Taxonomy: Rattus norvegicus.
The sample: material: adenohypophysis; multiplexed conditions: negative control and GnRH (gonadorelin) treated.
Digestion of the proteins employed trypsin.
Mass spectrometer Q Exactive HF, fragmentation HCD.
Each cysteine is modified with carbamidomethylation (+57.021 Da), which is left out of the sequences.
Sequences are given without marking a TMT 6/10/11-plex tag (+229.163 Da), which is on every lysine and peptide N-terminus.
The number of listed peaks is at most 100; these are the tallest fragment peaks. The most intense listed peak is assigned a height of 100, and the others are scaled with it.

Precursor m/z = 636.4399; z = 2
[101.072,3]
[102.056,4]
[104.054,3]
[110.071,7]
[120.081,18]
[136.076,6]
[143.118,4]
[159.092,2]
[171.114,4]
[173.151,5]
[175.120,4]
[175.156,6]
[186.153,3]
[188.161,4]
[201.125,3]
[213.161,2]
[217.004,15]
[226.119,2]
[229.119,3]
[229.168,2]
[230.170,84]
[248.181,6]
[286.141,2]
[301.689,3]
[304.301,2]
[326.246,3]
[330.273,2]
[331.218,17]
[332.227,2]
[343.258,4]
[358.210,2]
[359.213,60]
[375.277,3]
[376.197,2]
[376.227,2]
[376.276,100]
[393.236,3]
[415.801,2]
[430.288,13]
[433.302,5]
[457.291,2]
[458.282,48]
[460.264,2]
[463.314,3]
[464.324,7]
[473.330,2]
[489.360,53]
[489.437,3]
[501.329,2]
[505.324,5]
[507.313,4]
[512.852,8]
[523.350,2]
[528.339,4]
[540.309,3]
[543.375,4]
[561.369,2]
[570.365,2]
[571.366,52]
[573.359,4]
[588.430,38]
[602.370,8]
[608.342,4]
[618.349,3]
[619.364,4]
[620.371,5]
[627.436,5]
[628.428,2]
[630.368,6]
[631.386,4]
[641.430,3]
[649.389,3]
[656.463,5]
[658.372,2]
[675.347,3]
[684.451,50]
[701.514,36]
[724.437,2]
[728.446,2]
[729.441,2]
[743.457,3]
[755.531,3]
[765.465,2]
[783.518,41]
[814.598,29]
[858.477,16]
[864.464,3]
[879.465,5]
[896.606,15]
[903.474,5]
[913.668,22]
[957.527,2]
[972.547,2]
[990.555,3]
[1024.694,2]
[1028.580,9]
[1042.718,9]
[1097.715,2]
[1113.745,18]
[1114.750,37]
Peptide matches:
1) EVLLVLK [firm, 99%]
PTMs: only the fixed ones | Formula: C55[13C]8H112N10[15N]2O14 | Matched intensity: 65% | Measured neutral mass: 1270.865 Da
Ions assigned: 102.056: Imm-E; 213.161: VL internal; 230.170: tag ion; 326.246: VLL internal; 331.218: a1; 359.213: b1; 376.276: y1; 430.288: a2; 458.282: b2; 489.360: y2; 543.375: a3; 571.366: b3; 588.430: y3; 627.436: parent-H2O(2+); 684.451: b4; 701.514: y4; 783.518: b5; 814.598: y5; 896.606: b6; 913.668: y6